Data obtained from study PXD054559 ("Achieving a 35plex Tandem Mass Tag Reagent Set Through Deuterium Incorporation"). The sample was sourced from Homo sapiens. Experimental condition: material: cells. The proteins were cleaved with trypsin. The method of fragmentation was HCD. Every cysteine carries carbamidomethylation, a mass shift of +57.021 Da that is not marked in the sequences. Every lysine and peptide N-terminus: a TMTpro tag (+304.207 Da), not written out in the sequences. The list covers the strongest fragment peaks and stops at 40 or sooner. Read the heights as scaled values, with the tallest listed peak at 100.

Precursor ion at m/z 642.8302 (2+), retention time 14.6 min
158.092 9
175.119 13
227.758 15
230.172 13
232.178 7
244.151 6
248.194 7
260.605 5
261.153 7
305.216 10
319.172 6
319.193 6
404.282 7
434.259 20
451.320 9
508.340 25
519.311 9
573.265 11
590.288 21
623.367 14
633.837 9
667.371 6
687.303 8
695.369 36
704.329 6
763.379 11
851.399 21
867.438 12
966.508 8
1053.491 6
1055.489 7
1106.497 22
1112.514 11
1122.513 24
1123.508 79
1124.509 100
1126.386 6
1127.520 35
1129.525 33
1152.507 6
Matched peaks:
- y1, 175.119
- y3, 319.172
- y6, 590.288
- y7, 704.329
- y8, 851.399
- b1, 434.259
- b3, 695.369
- y1-NH3, 158.092
- y6-NH3, 573.265
- y7-NH3, 687.303
- a3, 667.371
- whole tag, 305.216
Peptide: EFNPSSSGR
Confidence in the match: 99%
PTMs: only the fixed ones
Elemental formula: C48[13C]7H86N14[15N]2O19
Mass error: +2.2 ppm
Explained intensity: 25%
Bond coverage: 5 of 8
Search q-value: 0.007
Protein: Syntabulin (SYBU, Q9NX95)
Residues: 56-64
Precursor neutral mass: 1283.646 Da
Order taken from the database: P4-S6, S7-G8